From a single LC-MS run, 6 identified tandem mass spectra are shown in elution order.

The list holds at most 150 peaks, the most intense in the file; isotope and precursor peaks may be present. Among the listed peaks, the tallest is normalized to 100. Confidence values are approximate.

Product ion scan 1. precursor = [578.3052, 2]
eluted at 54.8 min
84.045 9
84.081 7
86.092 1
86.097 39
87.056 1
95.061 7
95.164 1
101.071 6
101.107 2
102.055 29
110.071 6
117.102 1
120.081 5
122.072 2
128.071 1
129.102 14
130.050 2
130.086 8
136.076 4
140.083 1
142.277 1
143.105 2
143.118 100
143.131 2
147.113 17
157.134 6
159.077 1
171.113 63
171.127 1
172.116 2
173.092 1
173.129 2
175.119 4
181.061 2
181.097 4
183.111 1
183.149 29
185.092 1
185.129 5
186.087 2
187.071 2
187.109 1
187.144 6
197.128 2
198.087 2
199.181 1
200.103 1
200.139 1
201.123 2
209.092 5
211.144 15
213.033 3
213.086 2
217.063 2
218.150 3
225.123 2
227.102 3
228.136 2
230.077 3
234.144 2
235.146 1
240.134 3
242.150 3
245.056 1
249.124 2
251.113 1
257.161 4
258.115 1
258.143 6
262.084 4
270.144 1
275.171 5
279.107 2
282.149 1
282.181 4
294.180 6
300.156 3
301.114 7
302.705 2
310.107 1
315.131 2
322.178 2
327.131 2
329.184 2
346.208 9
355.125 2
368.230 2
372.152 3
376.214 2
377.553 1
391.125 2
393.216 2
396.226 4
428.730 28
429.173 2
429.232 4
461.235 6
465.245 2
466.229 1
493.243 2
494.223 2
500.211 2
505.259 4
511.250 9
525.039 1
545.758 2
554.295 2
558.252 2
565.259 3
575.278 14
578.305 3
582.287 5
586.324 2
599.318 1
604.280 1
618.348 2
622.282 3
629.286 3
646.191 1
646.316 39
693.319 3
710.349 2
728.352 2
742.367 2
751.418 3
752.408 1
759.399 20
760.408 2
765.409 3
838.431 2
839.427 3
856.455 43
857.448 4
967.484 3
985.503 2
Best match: GLEPLANDAQK [0.99]
Source protein: Transmembrane protein (msa-1, P91844); Protein positions: 84-94
Fragment assignments:
- imm. E-H2O, 84.045
- imm. K-NH3, 84.081
- imm. L/I, 86.097
- imm. N, 87.056
- imm. Q, 101.071
- imm. K, 101.107
- imm. E, 102.055
- y1-H2O, 129.102
- y1-NH3, 130.086
- a2, 143.118
- y1, 147.113
- int(LA-CO), 157.134
- int(DA-CO), 159.077
- b2, 171.113
- b2 isotope, 172.116
- int(PL-CO), 183.149
- int(LA), 185.129
- int(AN), 186.087
- int(DA), 187.071
- int(AQ), 200.103
- int(EP-H2O), 209.092
- int(PL), 211.144
- int(EP), 227.102
- int(ND), 230.077
- y2-H2O, 257.161
- y2-NH3, 258.143
- y2, 275.171
- b3-H2O, 282.149
- int(PLA), 282.181
- b3, 300.156
- int(AND), 301.114
- int(DAQ), 315.131
- y3-NH3, 329.184
- y3, 346.208
- int(ANDA), 372.152
- int(PLAN), 396.226
- y8++, 428.730
- int(NDAQ), 429.173
- y8++ isotope, 429.232
- y4, 461.235
- int(PLAND), 511.250
- y5-NH3, 558.252
- y5, 575.278
- prec++, 578.305
- int(PLANDA), 582.287
- y6-NH3, 629.286
- y6, 646.316
- y7-NH3, 742.367
- y7, 759.399
- y7 isotope, 760.408
- y8-NH3, 839.427
- y8, 856.455
- y9-H2O, 967.484
- y9, 985.503

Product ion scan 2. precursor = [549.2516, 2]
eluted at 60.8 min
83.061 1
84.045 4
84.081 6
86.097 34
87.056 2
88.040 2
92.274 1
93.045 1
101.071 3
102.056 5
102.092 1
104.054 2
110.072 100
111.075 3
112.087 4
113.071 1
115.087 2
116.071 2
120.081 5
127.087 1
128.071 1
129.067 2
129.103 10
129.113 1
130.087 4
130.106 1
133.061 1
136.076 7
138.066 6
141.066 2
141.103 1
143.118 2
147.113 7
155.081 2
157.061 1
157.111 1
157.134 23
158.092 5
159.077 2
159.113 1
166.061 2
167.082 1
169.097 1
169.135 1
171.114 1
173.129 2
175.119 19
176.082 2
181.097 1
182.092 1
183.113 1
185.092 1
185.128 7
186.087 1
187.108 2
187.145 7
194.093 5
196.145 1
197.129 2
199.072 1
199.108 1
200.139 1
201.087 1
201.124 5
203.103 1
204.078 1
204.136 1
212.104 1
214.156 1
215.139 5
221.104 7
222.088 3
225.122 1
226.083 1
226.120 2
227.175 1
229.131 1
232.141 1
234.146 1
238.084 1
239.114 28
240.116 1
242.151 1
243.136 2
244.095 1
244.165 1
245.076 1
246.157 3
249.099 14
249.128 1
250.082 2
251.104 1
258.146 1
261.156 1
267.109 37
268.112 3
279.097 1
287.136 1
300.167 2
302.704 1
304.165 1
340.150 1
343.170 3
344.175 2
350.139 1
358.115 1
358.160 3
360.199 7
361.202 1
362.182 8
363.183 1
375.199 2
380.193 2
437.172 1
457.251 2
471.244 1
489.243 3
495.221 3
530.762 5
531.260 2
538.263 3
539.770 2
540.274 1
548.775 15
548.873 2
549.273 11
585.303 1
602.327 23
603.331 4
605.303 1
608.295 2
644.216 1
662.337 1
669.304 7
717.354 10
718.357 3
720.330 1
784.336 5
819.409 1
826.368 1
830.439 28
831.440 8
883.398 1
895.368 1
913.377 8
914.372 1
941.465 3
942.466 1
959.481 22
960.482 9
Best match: AIEDMYAER [0.98]
Source protein: adenosine deaminase (adah-1, H2KYI5); Protein positions: 260-268
Fragment assignments:
- imm. E-H2O, 84.045
- imm. L/I, 86.097
- imm. D, 88.040
- imm. E, 102.056
- imm. M, 104.054
- imm. R-NH3, 112.087
- imm. R, 129.113
- imm. Y, 136.076
- a2, 157.134
- y1-NH3, 158.092
- y1, 175.119
- b2, 185.128
- y2-NH3, 287.136
- y2, 304.165
- int(IED-H2O), 340.150
- int(IED), 358.160
- y3, 375.199
- y4, 538.263
- y5, 669.304
- y6, 784.336
- y7-H2O, 895.368
- y7, 913.377

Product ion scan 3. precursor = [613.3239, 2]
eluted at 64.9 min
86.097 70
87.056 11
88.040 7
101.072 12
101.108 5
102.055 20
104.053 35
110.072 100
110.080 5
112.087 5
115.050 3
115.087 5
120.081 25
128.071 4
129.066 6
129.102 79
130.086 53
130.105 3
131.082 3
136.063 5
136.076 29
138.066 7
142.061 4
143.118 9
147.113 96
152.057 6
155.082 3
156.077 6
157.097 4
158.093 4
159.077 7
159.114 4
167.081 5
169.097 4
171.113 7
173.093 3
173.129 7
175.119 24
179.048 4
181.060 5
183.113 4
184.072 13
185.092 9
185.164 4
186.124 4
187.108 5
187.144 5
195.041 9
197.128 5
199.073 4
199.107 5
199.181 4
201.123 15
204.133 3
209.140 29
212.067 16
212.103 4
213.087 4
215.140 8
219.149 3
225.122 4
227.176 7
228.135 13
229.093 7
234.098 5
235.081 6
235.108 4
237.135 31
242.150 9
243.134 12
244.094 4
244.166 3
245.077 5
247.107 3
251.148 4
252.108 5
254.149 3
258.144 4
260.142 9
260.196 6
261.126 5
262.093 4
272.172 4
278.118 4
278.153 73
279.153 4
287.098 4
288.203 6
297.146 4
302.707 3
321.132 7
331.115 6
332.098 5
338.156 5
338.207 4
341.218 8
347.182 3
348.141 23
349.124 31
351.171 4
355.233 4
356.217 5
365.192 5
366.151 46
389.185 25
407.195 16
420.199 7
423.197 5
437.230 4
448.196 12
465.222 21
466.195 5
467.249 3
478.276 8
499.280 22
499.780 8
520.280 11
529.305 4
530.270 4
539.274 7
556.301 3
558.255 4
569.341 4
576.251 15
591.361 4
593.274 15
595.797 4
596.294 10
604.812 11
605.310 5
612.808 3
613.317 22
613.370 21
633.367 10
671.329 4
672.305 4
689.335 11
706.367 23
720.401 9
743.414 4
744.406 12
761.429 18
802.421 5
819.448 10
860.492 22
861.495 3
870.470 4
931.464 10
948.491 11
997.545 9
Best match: NNHVQLLEMK [0.99]
Source protein: V-type proton ATPase 116 kDa subunit a 3 (vha-6, G5EGP4); Protein positions: 120-129
Fragment assignments:
- imm. L/I, 86.097
- a1, 87.056
- imm. Q, 101.072
- imm. K, 101.108
- imm. E, 102.055
- imm. M, 104.053
- imm. H, 110.072
- y1-H2O, 129.102
- y1-NH3, 130.086
- y1-H2O isotope, 130.105
- y1, 147.113
- int(LL-CO), 199.181
- int(HV-CO), 209.140
- b2-NH3, 212.067
- int(LE-CO), 215.140
- int(LE-H2O), 225.122
- int(LL), 227.176
- int(VQ), 228.135
- b2, 229.093
- int(HV), 237.135
- int(QL), 242.150
- int(LE), 243.134
- int(NH), 252.108
- y2-H2O, 260.142
- y2-NH3, 261.126
- y2, 278.153
- b5++, 297.146
- a3, 338.156
- int(LLE-H2O), 338.207
- int(VQL), 341.218
- b3-H2O, 348.141
- b3-NH3, 349.124
- int(QLL), 355.233
- int(LLE), 356.217
- int(HVQ), 365.192
- b3, 366.151
- y3-H2O, 389.185
- y3, 407.195
- b4-NH3, 448.196
- b4, 465.222
- int(HVQL), 478.276
- y8++, 499.280
- y8++ isotope, 499.780
- y4, 520.280
- y9++, 556.301
- b5-NH3, 576.251
- b5, 593.274
- prec-NH3++, 604.812
- prec-NH3++ isotope, 605.310
- y5, 633.367
- b6-NH3, 689.335
- b6, 706.367
- y6-H2O, 743.414
- y6-NH3, 744.406
- y6, 761.429
- b7-NH3, 802.421
- b7, 819.448
- y7, 860.492
- y7 isotope, 861.495
- b8-NH3, 931.464
- b8, 948.491
- y8, 997.545

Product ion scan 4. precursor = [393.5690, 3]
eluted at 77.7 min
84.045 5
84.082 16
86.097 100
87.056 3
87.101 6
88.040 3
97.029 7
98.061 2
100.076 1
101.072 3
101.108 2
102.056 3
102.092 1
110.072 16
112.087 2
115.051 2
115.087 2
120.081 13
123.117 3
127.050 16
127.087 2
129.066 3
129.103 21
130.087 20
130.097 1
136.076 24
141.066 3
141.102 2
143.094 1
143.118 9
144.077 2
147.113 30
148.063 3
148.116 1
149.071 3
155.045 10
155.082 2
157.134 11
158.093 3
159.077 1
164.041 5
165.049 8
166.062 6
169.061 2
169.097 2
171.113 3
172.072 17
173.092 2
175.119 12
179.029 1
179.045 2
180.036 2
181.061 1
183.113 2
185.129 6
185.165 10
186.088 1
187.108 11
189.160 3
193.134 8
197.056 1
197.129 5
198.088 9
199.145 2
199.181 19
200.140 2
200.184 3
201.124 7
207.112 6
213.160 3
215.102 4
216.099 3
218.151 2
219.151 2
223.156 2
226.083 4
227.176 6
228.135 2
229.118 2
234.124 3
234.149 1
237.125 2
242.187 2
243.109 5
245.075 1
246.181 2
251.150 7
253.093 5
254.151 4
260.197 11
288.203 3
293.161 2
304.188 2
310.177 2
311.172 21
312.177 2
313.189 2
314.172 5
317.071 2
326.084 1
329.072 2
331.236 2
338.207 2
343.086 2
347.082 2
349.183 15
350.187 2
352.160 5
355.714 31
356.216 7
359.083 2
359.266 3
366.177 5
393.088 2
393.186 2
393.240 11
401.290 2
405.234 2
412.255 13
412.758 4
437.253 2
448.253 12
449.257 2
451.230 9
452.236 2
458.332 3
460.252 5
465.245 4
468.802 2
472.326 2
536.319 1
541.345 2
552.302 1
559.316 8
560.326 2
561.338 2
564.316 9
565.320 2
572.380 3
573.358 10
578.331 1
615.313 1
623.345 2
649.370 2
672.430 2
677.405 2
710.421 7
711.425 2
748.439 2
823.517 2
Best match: GNAIIHDVVIK [0.99]
Source protein: Protein F37C4.5 (CELE_ZK1055.7, O76449); Protein positions: 64-74
Fragment assignments:
- imm. K-NH3, 84.082
- imm. L/I, 86.097
- imm. N, 87.056
- imm. L/I isotope, 87.101
- imm. D, 88.040
- imm. K, 101.108
- imm. H, 110.072
- y1-H2O, 129.103
- y1-NH3, 130.087
- a2, 144.077
- y1, 147.113
- y1 isotope, 148.116
- b2-NH3, 155.045
- b2, 172.072
- b3-NH3, 226.083
- y2-H2O, 242.187
- b3, 243.109
- y2, 260.197
- int(DVV), 314.172
- int(HDV), 352.160
- y6++, 355.714
- y6++ isotope, 356.216
- y3, 359.266
- int(IHD), 366.177
- y7++, 412.255
- y7++ isotope, 412.758
- int(HDVV), 451.230
- int(HDVV) isotope, 452.236
- y4, 458.332
- b9++, 460.252
- int(IHDV), 465.245
- y8++, 468.802
- y10++, 561.338
- y5, 573.358
- y6, 710.421
- y6 isotope, 711.425

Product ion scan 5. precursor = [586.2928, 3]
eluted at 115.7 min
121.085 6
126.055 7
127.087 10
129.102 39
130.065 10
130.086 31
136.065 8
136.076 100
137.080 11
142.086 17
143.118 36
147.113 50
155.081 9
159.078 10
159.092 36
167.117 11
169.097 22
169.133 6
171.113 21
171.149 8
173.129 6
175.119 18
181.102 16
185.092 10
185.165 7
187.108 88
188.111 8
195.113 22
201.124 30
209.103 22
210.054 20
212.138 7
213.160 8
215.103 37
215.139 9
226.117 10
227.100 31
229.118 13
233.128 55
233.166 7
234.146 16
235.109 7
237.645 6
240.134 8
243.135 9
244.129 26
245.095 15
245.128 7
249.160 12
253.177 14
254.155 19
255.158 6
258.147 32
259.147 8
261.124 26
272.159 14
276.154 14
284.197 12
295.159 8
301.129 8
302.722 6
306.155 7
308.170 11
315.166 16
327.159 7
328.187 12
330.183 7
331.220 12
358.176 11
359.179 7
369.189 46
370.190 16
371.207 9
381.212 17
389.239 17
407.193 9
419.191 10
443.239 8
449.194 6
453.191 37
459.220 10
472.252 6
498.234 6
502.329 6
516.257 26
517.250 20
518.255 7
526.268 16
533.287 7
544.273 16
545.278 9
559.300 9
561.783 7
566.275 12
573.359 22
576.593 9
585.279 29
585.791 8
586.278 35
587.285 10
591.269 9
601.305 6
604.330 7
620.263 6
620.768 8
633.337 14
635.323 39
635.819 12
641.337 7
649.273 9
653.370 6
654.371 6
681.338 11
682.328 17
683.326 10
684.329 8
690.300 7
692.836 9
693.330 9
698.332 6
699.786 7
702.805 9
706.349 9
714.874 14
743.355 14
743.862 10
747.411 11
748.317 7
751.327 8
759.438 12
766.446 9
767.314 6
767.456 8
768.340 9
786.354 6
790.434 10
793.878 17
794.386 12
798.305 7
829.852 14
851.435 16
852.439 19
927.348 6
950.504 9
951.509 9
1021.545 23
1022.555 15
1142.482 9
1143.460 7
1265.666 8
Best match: HAPM[+15.9949]ISDETWAIIEK [0.99]
Source protein: Ribonucleoside-diphosphate reductase large subunit (rnr-1, Q03604); Protein positions: 118-132
Fragment assignments:
- y1-H2O, 129.102
- y2-NH3++, 130.065
- y1-NH3, 130.086
- y1, 147.113
- imm. W, 159.092
- b2, 209.103
- b4++, 227.100
- y2-H2O, 258.147
- y2-H2O isotope, 259.147
- y2, 276.154
- b3, 306.155
- b6++, 327.159
- y3, 389.239
- b8++, 449.194
- b4, 453.191
- y9-NH3++, 544.273
- b5, 566.275
- y5, 573.359
- y6, 759.438
- b7, 768.340

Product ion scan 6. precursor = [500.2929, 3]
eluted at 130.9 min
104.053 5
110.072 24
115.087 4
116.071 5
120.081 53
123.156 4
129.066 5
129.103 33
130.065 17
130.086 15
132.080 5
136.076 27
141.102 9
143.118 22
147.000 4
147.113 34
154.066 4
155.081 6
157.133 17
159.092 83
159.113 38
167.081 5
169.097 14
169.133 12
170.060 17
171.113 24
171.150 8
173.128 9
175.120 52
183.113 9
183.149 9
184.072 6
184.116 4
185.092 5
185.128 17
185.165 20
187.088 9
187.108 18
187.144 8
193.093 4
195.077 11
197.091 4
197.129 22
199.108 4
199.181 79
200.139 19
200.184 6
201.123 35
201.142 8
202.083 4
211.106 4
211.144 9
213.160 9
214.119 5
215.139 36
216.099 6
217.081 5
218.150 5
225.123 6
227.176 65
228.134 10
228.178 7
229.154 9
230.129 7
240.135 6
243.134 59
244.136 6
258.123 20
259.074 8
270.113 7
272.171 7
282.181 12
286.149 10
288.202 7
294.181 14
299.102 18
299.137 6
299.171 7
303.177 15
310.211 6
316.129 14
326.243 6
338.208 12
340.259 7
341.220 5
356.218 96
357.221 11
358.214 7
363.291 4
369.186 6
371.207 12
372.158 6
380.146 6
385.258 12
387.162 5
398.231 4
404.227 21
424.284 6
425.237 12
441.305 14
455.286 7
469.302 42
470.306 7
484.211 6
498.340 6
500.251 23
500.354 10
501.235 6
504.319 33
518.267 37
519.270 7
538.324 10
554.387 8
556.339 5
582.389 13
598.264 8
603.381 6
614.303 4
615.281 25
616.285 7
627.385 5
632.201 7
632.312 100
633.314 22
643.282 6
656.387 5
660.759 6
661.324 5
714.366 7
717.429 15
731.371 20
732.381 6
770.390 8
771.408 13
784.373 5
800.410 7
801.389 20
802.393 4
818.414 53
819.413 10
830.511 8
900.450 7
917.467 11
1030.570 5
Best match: ILEILVSVNNTQR [0.99]
Source protein: Annexin (nex-3, Q27473); Protein positions: 33-45
Fragment assignments:
- y1, 175.120
- a2, 199.181
- a2 isotope, 200.184
- b2, 227.176
- b2 isotope, 228.178
- y2-NH3, 286.149
- y2, 303.177
- int(ILV), 326.243
- b3-H2O, 338.208
- b3, 356.218
- b3 isotope, 357.221
- y3, 404.227
- a4, 441.305
- int(EILV), 455.286
- b4, 469.302
- b4 isotope, 470.306
- y4, 518.267
- y4 isotope, 519.270
- b5, 582.389
- y5-H2O, 614.303
- y5-NH3, 615.281
- y5-NH3 isotope, 616.285
- y5, 632.312
- y5 isotope, 633.314
- y6, 731.371
- y6 isotope, 732.381
- y7-H2O, 800.410
- y7-NH3, 801.389
- y7-NH3 isotope, 802.393
- y7, 818.414
- y7 isotope, 819.413
- y8-NH3, 900.450
- y9, 1030.570

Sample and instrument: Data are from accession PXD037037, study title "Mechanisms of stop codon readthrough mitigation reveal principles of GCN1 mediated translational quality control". The study's record names Caenorhabditis elegans and Homo sapiens. Cleavage enzyme: trypsin. The instrument in this experiment was Q Exactive HF; ions were fragmented by HCD.